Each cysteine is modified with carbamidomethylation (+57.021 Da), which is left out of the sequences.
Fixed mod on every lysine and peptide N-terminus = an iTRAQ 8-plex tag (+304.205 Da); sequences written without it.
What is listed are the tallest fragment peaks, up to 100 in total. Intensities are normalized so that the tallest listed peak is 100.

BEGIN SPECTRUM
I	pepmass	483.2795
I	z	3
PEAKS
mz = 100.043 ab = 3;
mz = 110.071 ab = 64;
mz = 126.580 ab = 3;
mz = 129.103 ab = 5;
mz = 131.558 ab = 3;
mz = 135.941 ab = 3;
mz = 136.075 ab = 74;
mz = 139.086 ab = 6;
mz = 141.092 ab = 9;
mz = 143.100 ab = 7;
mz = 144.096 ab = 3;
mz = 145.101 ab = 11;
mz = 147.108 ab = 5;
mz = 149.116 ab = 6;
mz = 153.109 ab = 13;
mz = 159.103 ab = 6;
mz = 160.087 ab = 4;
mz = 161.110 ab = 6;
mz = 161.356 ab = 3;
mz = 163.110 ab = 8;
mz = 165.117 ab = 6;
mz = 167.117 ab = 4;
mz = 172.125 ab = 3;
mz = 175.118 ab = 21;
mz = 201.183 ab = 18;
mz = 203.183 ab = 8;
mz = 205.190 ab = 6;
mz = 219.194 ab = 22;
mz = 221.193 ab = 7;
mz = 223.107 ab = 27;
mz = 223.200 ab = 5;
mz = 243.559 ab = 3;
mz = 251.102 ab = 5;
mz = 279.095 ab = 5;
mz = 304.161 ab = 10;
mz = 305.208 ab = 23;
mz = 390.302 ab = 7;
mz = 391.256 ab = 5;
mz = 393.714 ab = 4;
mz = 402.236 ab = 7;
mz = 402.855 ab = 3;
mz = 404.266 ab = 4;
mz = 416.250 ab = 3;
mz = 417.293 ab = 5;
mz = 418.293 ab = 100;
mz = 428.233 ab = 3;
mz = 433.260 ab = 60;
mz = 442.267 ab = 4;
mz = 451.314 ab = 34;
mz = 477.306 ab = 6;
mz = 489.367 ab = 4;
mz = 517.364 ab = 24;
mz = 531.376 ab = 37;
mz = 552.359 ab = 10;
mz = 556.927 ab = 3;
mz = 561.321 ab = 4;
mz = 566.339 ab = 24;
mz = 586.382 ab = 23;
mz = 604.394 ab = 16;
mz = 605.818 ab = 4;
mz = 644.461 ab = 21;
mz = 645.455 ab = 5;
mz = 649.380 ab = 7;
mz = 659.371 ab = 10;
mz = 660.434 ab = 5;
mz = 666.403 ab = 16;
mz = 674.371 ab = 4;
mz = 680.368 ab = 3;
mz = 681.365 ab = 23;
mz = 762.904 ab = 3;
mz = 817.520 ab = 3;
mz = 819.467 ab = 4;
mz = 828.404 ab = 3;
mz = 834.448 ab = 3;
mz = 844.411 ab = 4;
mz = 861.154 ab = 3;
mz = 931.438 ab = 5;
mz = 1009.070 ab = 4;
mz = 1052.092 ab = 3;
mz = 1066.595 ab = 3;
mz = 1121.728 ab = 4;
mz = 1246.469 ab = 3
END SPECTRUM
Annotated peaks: 136.075 [imm. Y], 305.208 [intact tag], 390.302 [a1], 418.293 [b1], 451.314 [y1], 489.367 [a2], 517.364 [b2], 566.339 [y2], 586.382 [b3-H2O], 604.394 [b3], 681.365 [y3], 844.411 [y4]
Interpretation: LVSYDDK (99%)
Molecular formula: C51[13C]14H106N14[15N]2O20 | Theoretical neutral mass: 1446.8180 Da | Mass error: -0.9 ppm | Explained intensity: 38% | Backbone bonds with an ion: 6 of 6 | Residues the ladder does not order: none

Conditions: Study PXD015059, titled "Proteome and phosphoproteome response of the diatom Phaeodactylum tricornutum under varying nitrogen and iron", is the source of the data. Sampled organism(s): Phaeodactylum tricornutum. Sample details: material: cells; fraction: fraction 2. For these measurements the instrument was LTQ Orbitrap Velos.